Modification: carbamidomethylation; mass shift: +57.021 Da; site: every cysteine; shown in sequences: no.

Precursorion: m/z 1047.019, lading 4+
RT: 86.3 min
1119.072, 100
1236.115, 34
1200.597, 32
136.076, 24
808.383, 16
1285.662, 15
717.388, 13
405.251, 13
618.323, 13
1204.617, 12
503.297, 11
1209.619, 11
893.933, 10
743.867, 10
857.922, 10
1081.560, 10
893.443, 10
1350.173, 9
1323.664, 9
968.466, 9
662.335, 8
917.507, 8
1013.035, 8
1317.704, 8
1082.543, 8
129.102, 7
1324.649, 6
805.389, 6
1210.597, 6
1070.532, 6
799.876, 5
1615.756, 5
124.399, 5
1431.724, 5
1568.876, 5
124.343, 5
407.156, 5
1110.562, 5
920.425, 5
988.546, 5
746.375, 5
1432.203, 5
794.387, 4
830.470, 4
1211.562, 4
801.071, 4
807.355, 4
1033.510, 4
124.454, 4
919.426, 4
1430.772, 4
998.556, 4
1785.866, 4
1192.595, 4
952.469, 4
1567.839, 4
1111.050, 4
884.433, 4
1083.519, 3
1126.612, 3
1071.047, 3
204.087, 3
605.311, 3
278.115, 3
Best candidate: KLYPSESYLQNYEVAYPDCSPIHLISEASLVDLNTR
Match confidence: high, 99%
PTMs: only the fixed ones
Calculated monoisotopic mass: 4184.0412 Da
Explained intensity: 79%
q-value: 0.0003
Protein match: Mitochondrial amidoxime reducing component 2 (Mtarc2, O88994)
Location: 193-228
Organism: Rattus norvegicus
Ion assignments: [(136.076, "immonium Y"), (278.115, "internal-NY"), (405.251, "b3"), (407.156, "internal-NYE"), (503.297, "y4"), (605.311, "b10^2"), (618.323, "y5"), (662.335, "b11^2"), (717.388, "y6"), (743.867, "b12^2"), (746.375, "y20^3"), (799.876, "b13-17^2"), (808.383, "b13^2"), (830.470, "y7"), (857.922, "b14^2"), (884.433, "b15-18^2"), (893.443, "b15^2"), (917.507, "y8"), (968.466, "b8"), (988.546, "y9"), (1013.035, "y18^2"), (1070.532, "y19^2"), (1081.560, "b9"), (1110.562, "y20-17^2"), (1119.072, "y20^2"), (1192.595, "b10-17"), (1200.597, "y21^2"), (1204.617, "y11"), (1209.619, "b10"), (1236.115, "y22^2"), (1285.662, "y23^2"), (1317.704, "y12"), (1323.664, "b11"), (1350.173, "y24^2"), (1430.772, "y13"), (1431.724, "y25^2"), (1567.839, "y14"), (1615.756, "b13"), (1785.866, "b15")]

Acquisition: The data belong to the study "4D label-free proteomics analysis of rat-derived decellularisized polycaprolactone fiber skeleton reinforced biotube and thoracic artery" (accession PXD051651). Sample source (organism): Rattus norvegicus. Sample details: material: decellularized polycaprolactone fiber reinforced biotube. Proteolytic enzyme: trypsin. Spectra were recorded on Orbitrap Fusion using HCD fragmentation.